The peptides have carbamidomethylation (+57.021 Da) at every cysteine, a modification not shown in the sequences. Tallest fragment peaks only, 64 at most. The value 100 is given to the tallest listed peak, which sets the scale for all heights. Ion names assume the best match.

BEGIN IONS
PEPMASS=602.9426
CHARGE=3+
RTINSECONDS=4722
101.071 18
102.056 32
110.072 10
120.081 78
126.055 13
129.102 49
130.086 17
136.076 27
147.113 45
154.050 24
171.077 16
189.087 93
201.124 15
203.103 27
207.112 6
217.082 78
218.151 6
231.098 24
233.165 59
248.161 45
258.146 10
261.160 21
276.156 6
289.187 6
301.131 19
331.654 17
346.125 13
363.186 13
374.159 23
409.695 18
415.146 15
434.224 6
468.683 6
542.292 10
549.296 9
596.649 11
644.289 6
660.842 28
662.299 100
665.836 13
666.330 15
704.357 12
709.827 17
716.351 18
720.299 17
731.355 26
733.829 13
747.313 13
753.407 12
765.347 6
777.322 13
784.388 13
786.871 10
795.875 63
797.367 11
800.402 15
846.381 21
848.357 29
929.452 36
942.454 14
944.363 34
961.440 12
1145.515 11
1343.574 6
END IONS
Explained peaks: 662.30 is y6+ | 189.09 is a2+ | 217.08 is b2+ | 795.88 is y14++ | 129.10 is y1-H2O+ | 147.11 is y1+ | 248.16 is y2+ | 102.06 is E immonium | 848.36 is y8+ | 731.36 is y13++ | 231.10 is y4-NH3++ | 374.16 is b6++ | 846.38 is b7+ | 130.09 is y1-NH3+ | 331.65 is y6++ | 415.15 is int(DPSD) | 777.32 is y7+ | 747.31 is b6+ | 363.19 is y3+ | 665.84 is y12++ | 346.13 is b3+ | 961.44 is y9+ | 786.87 is y14-H2O++ | 644.29 is y6-H2O+
First choice: SEEMNRVLADPSDDTK
Conf.: near certain
Not ruled out: none
Modified residues: none
Elemental formula: C72H119N21O31S
Monoisotopic mass: 1805.8102 Da
Share of listed intensity explained: 52%
Source protein: Plectin (PLEC, Q15149)
Residues: 3632-3647
Species: Homo sapiens
Order taken from the database: S1-E2, N5-R6, P11-D13

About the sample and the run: Taxonomy: Homo sapiens. Sample conditions: method: Q Exactive, LC-MS/MS. Note that fragmentation was by HCD.